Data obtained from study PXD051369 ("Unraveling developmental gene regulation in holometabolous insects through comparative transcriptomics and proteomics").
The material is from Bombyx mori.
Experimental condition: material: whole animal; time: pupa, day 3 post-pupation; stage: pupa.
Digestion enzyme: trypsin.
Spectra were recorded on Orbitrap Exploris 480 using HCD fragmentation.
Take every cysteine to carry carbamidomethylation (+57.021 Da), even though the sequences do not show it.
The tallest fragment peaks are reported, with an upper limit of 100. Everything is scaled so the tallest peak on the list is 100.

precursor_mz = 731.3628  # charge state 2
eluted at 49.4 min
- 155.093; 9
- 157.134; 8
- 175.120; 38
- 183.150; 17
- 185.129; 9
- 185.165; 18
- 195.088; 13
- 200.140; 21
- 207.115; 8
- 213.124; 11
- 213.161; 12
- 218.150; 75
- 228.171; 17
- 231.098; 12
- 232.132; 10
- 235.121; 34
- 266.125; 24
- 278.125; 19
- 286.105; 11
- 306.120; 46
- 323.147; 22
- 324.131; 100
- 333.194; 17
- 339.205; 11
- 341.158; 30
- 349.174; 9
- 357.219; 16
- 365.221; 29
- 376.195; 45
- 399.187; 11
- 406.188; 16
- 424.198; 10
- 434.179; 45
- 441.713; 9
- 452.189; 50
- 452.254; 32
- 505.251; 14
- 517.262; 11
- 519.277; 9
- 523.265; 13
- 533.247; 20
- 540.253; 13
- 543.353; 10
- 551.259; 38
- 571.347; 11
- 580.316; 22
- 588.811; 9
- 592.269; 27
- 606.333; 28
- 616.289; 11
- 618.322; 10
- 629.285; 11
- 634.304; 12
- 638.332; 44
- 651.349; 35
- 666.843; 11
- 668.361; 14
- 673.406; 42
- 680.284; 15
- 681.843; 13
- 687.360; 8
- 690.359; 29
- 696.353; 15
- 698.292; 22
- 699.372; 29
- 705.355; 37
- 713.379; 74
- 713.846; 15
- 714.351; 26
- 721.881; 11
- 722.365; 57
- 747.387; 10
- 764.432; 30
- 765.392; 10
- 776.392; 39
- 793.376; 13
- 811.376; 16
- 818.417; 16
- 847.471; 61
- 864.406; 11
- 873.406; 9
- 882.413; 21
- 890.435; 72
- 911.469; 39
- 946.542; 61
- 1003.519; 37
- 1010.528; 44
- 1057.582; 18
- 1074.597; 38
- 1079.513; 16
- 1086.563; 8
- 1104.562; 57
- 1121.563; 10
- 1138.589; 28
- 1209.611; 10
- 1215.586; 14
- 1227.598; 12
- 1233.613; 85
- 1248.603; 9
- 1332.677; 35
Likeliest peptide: EGHQVM(+15.99)LAQSFAK 99%
Calculated monoisotopic mass: 1460.7082 Da; Precursor mass error: +1.9 ppm; Explained intensity: 49%; Cleavages seen: 11 of 12; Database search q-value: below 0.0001; Organism: Bombyx mori; Order not fixed by the main ion series: A12-K13
Fragment annotation:
200.140 → y2-H2O
218.150 → y2
306.120 → b3-H2O
323.147 → internal-GHQ
324.131 → b3
365.221 → y3
406.188 → b7++
424.198 → a4
434.179 → b4-H2O
441.713 → b8++
452.189 → b4
452.254 → y4
523.265 → a5
533.247 → b5-H2O
540.253 → b10-H2O++
551.259 → b5
580.316 → y5
606.333 → y11-CH4SO++
638.332 → y11++
651.349 → y6
666.843 → y12++
680.284 → b6-H2O
698.292 → b6
722.365 → precursor-H2O++
764.432 → y7
793.376 → b7-H2O
811.376 → b7
818.417 → b8-CH4SO
847.471 → y8-CH4SO
864.406 → b8-H2O
882.413 → b8
911.469 → y8
946.542 → y9-CH4SO
1010.528 → y9
1074.597 → y10-CH4SO
1079.513 → b10-H2O
1121.563 → y10-NH3
1138.589 → y10
1332.677 → y12